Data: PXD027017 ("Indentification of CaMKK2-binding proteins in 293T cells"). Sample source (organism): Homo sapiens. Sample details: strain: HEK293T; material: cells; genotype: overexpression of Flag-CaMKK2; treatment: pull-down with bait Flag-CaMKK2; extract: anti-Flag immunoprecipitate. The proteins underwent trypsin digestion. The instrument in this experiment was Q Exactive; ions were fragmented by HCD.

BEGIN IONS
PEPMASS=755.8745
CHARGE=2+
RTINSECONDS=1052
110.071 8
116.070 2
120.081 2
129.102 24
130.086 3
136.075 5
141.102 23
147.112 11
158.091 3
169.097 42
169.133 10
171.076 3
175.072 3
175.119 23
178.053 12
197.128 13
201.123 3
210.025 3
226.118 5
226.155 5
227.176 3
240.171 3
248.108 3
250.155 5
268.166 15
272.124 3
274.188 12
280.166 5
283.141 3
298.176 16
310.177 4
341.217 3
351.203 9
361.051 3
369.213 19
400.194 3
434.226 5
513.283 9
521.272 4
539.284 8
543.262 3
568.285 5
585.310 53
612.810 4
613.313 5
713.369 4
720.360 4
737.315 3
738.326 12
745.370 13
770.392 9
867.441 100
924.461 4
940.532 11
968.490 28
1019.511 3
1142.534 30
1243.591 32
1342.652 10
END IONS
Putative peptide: APVTC[Propionamide]TPGQPGQQR - high, 90%
Mods: propionamide on C5 | Calculated mass: 1509.7358 Da | Mass error: -0.9 ppm | Intensity explained: 72% | Bond coverage: 10 of 13 | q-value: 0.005
Fragment matches:
mz,ion
141.102,a2
158.091,y1-NH3
169.097,b2
169.133,internal-PV-CO
175.119,y1
197.128,internal-PV
201.123,internal-VT
226.118,internal-QP
240.171,a3
250.155,b3-H2O
268.166,b3
280.166,internal-PVT-H2O
283.141,internal-PGQ
298.176,internal-PVT
341.217,a4
351.203,b4-H2O
369.213,b4
434.226,y8++
543.262,b5
568.285,y5-NH3
585.310,y5
713.369,y6
720.360,y13++
770.392,y7
867.441,y8
968.490,y9
1142.534,y10
1243.591,y11
1342.652,y12